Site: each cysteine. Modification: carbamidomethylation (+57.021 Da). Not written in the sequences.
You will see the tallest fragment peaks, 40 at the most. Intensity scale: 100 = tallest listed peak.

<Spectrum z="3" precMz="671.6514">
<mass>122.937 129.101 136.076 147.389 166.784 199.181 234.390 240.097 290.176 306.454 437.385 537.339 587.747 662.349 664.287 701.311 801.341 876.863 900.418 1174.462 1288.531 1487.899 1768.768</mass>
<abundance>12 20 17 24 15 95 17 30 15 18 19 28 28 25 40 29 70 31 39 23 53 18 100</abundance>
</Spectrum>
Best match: IIQQELNNCVHNCQSR, 0.90
Modifications: only the fixed ones
Calculated mass: 2011.9316 Da
Share of listed intensity explained: 59%
Bonds covered: 6 of 15
Species: Trichoplusia ni
Order taken from the database: I1-E5, N8-C9, N12-R16
Annotation: 199.18 is a2, 587.75 is y9²⁺, 664.29 is y5, 701.31 is y11²⁺, 801.34 is y6, 900.42 is y7, 1288.53 is y10, 1768.77 is y14-H2O

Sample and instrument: Organisms in this study: Spodoptera frugiperda and Trichoplusia ni. The sample: strain: High Five; material: cells; extract: tryptic peptides, high pH reversed-phase prefractionated; method: MaxQuant Andromeda peak list, HCD FTMS. Proteins were proteolysed with trypsin. Fragment m/z values are singly charged equivalents where a charge could be assigned, and as recorded otherwise.